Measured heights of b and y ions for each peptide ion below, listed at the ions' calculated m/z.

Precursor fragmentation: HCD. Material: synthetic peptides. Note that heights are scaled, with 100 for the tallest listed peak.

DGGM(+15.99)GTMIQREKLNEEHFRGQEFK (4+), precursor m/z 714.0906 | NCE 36
147.113 80 y1
173.056 50 b2
230.077 100 b3
294.181 75 y2
377.113 12 b4
423.224 4 y3
524.770 23 y8++
589.291 17 y9++
608.304 6 y5
649.666 5 y15+++
653.812 5 y10++
692.352 19 y16+++
710.834 14 y11++
730.047 20 y17+++
767.376 10 y12++
773.727 33 y18+++
807.409 22 y19+++
811.046 4 b21+++
826.417 93 y20+++
831.423 7 y13++
875.428 7 y21+++
894.436 9 y22+++
911.473 11 y7
1048.532 10 y8
1177.575 4 y9

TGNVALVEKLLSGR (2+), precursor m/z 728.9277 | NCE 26
175.119 3 y1
232.140 10 y2
273.119 47 b3
319.172 20 y3
372.188 31 b4
432.257 24 y4
443.225 27 b5
507.819 4 y9++
543.338 29 y10++
545.341 27 y5
556.309 30 b6
592.872 22 y11++
649.893 30 y12++
655.377 18 b7
673.436 30 y6
678.404 15 y13++
784.420 10 b8
802.478 72 y7
901.547 79 y8
912.515 3 b9
1014.631 73 y9
1025.599 14 b10
1085.668 100 y10
1138.683 11 b11
1184.736 9 y11

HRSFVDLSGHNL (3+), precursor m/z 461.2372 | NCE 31
132.102 3 y1
147.587 2 b2++
191.103 6 b3++
246.145 10 y2
264.132 3 y5++
264.638 21 b4++
294.167 4 b2
314.172 23 b5++
320.674 1 y6++
371.685 100 b6++
381.199 6 b3
383.204 11 y3
428.227 12 b7++
440.225 12 y4
471.743 4 b8++
500.254 19 b9++
527.257 34 y5
528.268 35 b4
568.783 9 b10++
622.823 2 y11++
625.805 2 b11++
627.336 8 b5
640.341 11 y6
742.363 31 b6
755.368 15 y7
855.447 4 b7
942.479 2 b8
999.501 11 b9
1001.505 1 y9

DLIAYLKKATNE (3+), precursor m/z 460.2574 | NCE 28
148.060 5 y1
229.118 15 b2
262.103 2 y2
342.202 1 b3
363.151 1 y3
402.235 3 y7++
483.766 19 y8++
519.285 50 y9++
562.283 4 y5
575.827 100 y10++
632.369 3 y11++
690.378 8 y6
803.462 7 y7
966.525 5 y8
1037.563 2 y9